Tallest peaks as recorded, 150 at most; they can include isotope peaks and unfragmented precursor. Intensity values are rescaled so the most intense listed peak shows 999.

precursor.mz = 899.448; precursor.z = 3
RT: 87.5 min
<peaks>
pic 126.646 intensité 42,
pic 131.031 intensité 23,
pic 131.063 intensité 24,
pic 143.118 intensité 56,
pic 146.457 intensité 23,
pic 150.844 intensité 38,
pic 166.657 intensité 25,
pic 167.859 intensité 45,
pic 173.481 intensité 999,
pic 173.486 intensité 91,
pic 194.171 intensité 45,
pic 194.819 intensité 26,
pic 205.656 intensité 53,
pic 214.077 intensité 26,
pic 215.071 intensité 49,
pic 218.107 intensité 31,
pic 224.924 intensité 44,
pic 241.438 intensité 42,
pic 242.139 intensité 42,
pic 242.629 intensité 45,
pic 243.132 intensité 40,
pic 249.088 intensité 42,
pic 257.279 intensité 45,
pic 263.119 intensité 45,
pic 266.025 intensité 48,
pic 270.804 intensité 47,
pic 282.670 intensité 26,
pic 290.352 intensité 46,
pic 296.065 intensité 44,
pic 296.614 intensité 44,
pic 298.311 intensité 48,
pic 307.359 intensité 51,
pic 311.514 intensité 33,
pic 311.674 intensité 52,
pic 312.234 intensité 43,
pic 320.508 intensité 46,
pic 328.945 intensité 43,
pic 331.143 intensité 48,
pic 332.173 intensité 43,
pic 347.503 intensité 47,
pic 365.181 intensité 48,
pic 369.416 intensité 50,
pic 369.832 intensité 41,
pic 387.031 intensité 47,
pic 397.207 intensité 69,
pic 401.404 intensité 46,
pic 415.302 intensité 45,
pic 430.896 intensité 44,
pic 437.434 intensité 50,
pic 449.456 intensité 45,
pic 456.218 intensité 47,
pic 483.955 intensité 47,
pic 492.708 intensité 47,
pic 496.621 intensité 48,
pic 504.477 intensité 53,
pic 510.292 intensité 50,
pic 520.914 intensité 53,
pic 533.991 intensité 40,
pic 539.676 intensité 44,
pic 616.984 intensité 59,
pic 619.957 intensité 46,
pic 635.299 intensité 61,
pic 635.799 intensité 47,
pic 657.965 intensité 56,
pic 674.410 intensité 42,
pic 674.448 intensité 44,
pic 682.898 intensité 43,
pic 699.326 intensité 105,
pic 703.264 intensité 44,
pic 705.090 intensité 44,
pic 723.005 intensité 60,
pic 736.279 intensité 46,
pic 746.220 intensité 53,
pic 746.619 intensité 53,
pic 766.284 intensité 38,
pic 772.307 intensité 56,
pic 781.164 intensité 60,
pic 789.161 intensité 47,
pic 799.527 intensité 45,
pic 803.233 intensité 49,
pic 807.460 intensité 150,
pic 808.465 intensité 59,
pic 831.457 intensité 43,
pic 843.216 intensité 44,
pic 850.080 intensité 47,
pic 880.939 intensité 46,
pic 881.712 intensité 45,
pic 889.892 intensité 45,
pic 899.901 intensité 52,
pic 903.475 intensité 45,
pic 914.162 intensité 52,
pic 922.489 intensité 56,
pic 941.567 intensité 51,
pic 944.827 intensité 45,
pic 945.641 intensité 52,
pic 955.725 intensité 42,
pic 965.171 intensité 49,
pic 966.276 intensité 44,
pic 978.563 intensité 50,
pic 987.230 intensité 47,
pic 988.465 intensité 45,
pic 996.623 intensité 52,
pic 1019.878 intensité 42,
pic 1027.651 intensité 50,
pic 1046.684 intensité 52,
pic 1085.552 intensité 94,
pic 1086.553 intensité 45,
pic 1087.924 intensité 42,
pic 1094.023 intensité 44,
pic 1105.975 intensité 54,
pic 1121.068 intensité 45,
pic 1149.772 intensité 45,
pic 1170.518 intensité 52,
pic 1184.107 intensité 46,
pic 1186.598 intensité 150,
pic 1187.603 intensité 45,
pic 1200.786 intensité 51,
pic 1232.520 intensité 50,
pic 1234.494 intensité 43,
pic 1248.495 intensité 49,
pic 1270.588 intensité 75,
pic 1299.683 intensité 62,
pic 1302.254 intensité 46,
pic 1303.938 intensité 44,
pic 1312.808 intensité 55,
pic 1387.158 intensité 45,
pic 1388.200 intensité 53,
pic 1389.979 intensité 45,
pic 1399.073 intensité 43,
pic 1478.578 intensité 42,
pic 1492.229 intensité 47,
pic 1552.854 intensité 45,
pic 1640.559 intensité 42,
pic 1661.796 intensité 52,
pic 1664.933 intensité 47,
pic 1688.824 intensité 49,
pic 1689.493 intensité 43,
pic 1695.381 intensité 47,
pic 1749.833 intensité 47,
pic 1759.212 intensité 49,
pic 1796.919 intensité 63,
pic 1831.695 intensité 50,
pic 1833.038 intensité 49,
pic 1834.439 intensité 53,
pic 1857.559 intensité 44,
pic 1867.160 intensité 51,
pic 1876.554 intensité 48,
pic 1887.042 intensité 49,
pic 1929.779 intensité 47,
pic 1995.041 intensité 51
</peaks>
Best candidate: AVC(cam)SGTTGHAEVVQITYDPTVISYK
Assignment confidence: 0.90
Elemental formula: C118H186N30O40S
Explained intensity: 14%
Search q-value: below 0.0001
From protein: peptide-methionine (S)-S-oxide reductase (CHLRE_10g464850v5, A8I1K5)
Residues: 127-151
Organism: Chlamydomonas reinhardtii
Neutral mass: 2695.322 Da
Order taken from the database: A1-C3, S4-V12, P19-V21, S23-K25
Assigned peaks: y3 = 397.207, y4 = 510.292, y7 = 807.460, y8 = 922.489, y9 = 1085.552, y10 = 1186.598, y11 = 1299.683, b3 = 331.143, b12 = 1170.518, b13^2+ = 635.299, b14^2+ = 699.326, b21^2+ = 1094.023, a2 = 143.118, b13^2+ M+1 = 635.799, y7 M+1 = 808.465, y9 M+1 = 1086.553, y10 M+1 = 1187.603

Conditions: Sample organism: Chlamydomonas reinhardtii. Peptides were generated by digestion with trypsin. Instrument and fragmentation method: Orbitrap Fusion, HCD.